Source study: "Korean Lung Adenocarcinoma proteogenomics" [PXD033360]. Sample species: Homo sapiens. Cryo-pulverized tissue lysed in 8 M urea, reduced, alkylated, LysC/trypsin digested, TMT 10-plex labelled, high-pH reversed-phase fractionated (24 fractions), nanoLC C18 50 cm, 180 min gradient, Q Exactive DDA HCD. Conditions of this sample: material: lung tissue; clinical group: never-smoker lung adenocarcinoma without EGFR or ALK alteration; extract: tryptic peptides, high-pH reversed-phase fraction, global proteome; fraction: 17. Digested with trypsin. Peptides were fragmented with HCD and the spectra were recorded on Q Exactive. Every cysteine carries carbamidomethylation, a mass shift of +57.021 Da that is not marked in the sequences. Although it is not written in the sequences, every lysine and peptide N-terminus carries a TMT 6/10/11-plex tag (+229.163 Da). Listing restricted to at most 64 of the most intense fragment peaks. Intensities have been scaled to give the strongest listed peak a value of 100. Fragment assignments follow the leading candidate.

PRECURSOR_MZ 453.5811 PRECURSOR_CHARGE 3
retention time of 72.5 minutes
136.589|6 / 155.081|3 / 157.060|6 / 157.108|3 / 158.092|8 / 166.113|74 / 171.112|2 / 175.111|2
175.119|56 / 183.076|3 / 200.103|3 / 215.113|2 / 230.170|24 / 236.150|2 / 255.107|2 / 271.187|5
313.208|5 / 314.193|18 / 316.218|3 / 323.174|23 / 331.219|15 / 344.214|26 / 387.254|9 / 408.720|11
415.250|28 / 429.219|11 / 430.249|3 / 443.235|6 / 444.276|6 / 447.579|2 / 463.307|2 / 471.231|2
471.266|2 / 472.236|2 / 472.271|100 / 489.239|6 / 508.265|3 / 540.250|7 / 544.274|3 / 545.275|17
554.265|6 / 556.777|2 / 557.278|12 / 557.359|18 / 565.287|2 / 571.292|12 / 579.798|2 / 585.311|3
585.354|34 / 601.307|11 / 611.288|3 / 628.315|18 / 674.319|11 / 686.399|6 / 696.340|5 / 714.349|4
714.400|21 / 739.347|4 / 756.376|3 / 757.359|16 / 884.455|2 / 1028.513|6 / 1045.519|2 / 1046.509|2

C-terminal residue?
It is arginine (R).

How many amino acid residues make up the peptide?
Length: 10 residues.

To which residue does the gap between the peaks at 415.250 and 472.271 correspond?
Gap: 57.021 | Match: glycine (G) | Residue mass: 57.021

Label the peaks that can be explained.
y1 +R at 175.119 | y2 +R at 331.219 | y2++ at 166.113 | y5++ +AQD at 323.174 | y9++ at 508.265 | b1 +N at 344.214 | b2 +A at 415.250 | b3 +G at 472.271 | b4 +I at 585.354 | b5 +E at 714.400 | b8 +AQD at 1028.513 | y1-H2O at 157.108 | y1-NH3 at 158.092 | y2-H2O at 313.208 | y2-NH3 at 314.193 | y3-NH3 at 429.219 | y3-NH3++ at 215.113 | y4-NH3 at 557.278 | y5-NH3 at 628.315 | y6-H2O at 756.376 | y6-NH3 at 757.359 | a1 at 316.218 | a2 at 387.254 | a3 at 444.276 | a4 at 557.359 | a5 at 686.399 | prec-H2O+++ at 447.579 | GI internal at 171.112 | AQ internal at 200.103 | AQDR internal at 471.231 | intact tag at 230.170

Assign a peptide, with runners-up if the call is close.
NAGIEAQDRR
P(correct): 99%

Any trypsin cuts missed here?
Cleavage was missed after R9, for a total of 1.

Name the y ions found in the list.
y1, y2, y5 and y9.

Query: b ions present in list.
b1, b2, b3, b4, b5 and b8.

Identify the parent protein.
Isoform 2 of Synaptopodin (SYNPO, Q8N3V7-2), residues 670 to 679.